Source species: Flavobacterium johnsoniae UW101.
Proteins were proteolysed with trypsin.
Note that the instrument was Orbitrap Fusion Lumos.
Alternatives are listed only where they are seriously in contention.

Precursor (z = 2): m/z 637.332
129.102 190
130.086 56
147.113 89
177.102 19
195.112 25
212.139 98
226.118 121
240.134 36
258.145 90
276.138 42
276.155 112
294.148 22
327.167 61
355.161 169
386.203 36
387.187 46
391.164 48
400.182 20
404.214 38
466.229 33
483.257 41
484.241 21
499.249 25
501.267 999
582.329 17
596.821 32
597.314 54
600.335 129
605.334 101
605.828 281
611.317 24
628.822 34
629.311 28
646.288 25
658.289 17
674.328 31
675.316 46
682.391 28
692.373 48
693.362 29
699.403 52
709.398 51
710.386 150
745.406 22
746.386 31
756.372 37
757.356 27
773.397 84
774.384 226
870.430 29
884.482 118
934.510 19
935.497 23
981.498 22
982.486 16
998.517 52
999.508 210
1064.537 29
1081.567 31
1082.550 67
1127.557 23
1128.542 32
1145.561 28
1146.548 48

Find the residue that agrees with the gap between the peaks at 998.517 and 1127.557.
Gap 129.040: glutamate (E), residue mass 129.043.

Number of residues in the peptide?
The peptide has 11 residues.

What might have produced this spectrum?
KM[Oxidation]NGQVVPQEK (very strong, 99%)

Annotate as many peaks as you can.
129.102 y1-H2O, 130.086 y1-NH3, 147.113 y1, 212.139 b2-CH4SO, 226.118 int(PQ), 258.145 y2-H2O, 276.138 b2, 276.155 y2, 355.161 int(PQE), 386.203 y3-H2O, 387.187 y3-NH3, 404.214 y3, 483.257 y4-H2O, 484.241 y4-NH3, 501.267 y4, 582.329 y5-H2O, 600.335 y5, 605.334 parent-CH4SO(2+), 628.822 parent-NH3(2+), 674.328 b6, 699.403 y6, 709.398 b7-CH4SO, 745.406 a7, 756.372 b7-NH3, 773.397 b7, 884.482 y8, 934.510 b9-CH4SO, 998.517 b9, 1081.567 y10-CH4SO, 1127.557 b10, 1128.542 y10-NH3, 1145.561 y10

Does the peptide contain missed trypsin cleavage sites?
Yes: after K1 (1 in all).